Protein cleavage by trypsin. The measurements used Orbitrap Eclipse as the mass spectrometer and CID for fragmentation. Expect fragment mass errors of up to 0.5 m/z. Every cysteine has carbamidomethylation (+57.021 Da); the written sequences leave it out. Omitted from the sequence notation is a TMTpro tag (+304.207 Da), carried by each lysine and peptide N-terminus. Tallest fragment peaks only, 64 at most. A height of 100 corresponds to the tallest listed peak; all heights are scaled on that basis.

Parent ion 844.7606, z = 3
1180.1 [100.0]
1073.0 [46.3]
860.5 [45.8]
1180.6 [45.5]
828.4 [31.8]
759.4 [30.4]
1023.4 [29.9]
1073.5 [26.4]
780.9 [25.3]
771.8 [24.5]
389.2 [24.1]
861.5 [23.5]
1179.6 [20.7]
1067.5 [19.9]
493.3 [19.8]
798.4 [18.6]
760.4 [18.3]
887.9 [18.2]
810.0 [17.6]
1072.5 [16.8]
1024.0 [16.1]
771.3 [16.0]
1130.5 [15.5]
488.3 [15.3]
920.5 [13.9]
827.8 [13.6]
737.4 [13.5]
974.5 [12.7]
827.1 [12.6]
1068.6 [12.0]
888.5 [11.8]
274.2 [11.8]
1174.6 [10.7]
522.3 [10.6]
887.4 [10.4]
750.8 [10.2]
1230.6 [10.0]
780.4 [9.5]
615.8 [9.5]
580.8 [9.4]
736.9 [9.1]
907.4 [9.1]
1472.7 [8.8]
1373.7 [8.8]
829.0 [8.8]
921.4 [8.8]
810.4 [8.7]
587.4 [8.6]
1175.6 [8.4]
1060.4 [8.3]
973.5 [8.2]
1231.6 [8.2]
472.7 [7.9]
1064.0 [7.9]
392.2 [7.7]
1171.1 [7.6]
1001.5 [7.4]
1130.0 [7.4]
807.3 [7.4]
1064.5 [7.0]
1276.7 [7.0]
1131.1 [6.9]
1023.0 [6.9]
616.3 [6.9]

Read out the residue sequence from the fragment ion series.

A precursor at m/z 844.7606 with charge 3+ means a neutral mass of 2531.260 Da.

From a start of water plus a proton (19.018), the y ions read from the C-terminal end:
y2 274.2: +255.2 = a gap that may be R + V (this step gives no order)
y3 389.2: +115.0 = D
y4 488.3: +99.1 = V
y5 587.4: +99.1 = V
y7 759.4: +172.0 = a gap that may be A + T, or D + G (this step gives no order)
y8 860.5: +101.1 = T
y9 973.5: +113.0 = L/I
y10 1060.4: +86.9 = S
y11 1174.6: +114.2 = N
The gap from the last y ion to the whole peptide (MH+) is 1357.7, which corresponds to residues left unassigned

b series, N-terminal residue first, counted from a proton (1.007):
b1 392.2: +391.2 = S with the terminal +304.21
b2 493.3: +101.1 = T
b(n) 920.5: +427.2 = residues left unassigned
b(n) 1067.5: +147.0 = F
b(n) 1230.6: +163.1 = Y
b(n) 1472.7: +242.1 = a gap that may be E + L/I, or N + Q (this step gives no order)

b 1230.6 plus y 1174.6 differs from the neutral mass plus two protons by 128.1 = Q

Partial sequence: ST[427.2]FYQNSLT[172.0]VVD[255.2]. L = Leu or Ile.

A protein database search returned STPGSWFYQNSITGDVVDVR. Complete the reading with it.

Gap 427.2 -> PGSW (427.186)
Gap 172.0 -> GD (172.048)
Gap 255.2 -> VR (255.170)
The peptide's calculated mass is 2531.262 Da.

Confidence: 0.99
Assignments:
mz,ion
274.2,y2
389.2,y3
392.2,b1
488.3,y4
493.3,b2
587.4,y5
736.9,b10++
759.4,y7
760.4,y7 isotope
771.3,b11-H2O++
780.9,b11++
807.3,y14++
828.4,b12-H2O++
860.5,y8
861.5,y8 isotope
887.9,b13++
920.5,b6
921.4,b6 isotope
973.5,y9
1023.0,b16++
1060.4,y10
1067.5,b7
1068.6,b7 isotope
1073.0,b17++
1130.5,b18++
1174.6,y11
1175.6,y11 isotope
1179.6,b19++
1230.6,b8
1231.6,b8 isotope
1472.7,b10